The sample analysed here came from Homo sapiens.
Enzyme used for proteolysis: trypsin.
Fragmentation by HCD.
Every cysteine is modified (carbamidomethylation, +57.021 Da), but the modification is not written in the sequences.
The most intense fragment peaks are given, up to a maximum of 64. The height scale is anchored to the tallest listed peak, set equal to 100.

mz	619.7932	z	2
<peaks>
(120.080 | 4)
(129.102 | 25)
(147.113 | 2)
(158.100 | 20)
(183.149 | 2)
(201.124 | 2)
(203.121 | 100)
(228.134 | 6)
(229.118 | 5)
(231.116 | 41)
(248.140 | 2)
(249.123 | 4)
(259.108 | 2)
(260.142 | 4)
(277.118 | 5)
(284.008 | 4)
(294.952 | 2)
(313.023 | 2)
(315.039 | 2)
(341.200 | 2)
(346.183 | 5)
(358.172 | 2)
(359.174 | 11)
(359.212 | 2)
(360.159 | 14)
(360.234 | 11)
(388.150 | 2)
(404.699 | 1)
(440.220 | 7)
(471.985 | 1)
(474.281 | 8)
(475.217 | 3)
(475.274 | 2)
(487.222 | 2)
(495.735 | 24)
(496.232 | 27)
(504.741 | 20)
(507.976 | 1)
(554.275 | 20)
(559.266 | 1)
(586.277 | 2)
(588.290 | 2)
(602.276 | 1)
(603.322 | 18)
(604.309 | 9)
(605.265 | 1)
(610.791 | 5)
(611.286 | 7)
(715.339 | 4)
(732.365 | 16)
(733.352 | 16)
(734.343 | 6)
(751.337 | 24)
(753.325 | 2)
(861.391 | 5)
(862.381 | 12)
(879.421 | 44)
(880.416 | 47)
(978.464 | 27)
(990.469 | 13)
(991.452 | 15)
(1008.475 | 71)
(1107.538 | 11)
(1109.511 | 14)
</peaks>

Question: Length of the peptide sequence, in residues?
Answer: 10 residues long.

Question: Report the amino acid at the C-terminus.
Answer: That is lysine (K).

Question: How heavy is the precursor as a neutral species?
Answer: 1237.572 Da, the result of (m/z minus 1.00728) times 2.

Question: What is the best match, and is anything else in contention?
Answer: MVQ(deam)FEENGRK (very likely, 95%)

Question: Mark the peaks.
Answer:
- 147.113: y(1)
- 360.234: y(3)
- 474.281: y(4)
- 603.322: y(5)
- 732.365: y(6)
- 440.220: y(7)^2
- 1008.475: y(8)
- 504.741: y(8)^2
- 1107.538: y(9)
- 554.275: y(9)^2
- 231.116: b(2)
- 360.159: b(3)
- 129.102: y(1)-H2O
- 715.339: y(6)-NH3
- 358.172: y(6)-NH3^2
- 990.469: y(8)-H2O
- 991.452: y(8)-NH3
- 495.735: y(8)-H2O^2
- 496.232: y(8)-NH3^2
- 203.121: a(2)
- 610.791: precursor-H2O^2
- 611.286: precursor-NH3^2
- 201.124: internal VQ(deam)-CO
- 229.118: internal VQ(deam)
- 249.123: internal Q(deam)F-CO
- 277.118: internal Q(deam)F
- 120.080: immonium F

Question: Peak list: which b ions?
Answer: b2 and b3.

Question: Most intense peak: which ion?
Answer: The peak at m/z 203.121 is the ion a(2), which here means the first 2 residues (MV), charge 1+, minus CO.